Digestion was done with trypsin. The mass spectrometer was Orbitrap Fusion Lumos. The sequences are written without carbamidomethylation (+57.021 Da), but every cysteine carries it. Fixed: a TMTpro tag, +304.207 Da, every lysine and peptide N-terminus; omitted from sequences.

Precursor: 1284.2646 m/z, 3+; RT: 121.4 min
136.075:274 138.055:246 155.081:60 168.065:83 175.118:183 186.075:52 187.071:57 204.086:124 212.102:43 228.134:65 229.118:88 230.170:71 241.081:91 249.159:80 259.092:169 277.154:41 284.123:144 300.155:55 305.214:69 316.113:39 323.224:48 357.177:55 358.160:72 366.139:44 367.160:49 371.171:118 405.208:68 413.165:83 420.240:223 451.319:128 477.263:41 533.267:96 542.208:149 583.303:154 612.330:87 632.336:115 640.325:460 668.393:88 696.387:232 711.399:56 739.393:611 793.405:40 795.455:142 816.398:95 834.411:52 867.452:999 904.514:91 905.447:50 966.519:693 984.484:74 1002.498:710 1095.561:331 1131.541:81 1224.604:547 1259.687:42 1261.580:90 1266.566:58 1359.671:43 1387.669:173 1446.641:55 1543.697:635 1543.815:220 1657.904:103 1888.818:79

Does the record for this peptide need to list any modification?
Yes, list oxidation on W25.

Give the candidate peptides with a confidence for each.
DGYVQVEEYIADLYSEEPGEEEPAW[Oxidation]VQTER
Probability: 0.90

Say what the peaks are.
136.075: Y immonium | 155.081: int PG | 175.118: y1 | 187.071: int AD | 228.134: int VQ | 229.118: int VE | 241.081: int EE-H2O | 249.159: int YI-CO | 259.092: int EE | 277.154: int YI | 284.123: int EPG | 300.155: int IAD | 305.214: cleaved tag | 316.113: int GEE | 357.177: int QVE | 358.160: int VEE | 371.171: int PAW[Oxidation] | 405.208: y3 | 413.165: int EEPG | 420.240: b1 | 477.263: b2 | 533.267: y4 | 542.208: int PGEEE | 612.330: a3 | 632.336: y5 | 640.325: b3 | 711.399: a4 | 739.393: b4 | 816.398: y6-H2O | 834.411: y6 | 867.452: b5 | 905.447: y7 | 966.519: b6 | 984.484: y8-H2O | 1002.498: y8 | 1095.561: b7 | 1131.541: y9 | 1224.604: b8 | 1359.671: a9 | 1387.669: b9 | 1446.641: y12 | 1543.697: y13 | 1888.818: y16

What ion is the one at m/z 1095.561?
m/z 1095.561 = b7; the first 7 residues (DGYVQVE), charge 1+.

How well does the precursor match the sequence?
From the calculated m/z, 1284.2641, an error of +0.4 ppm follows.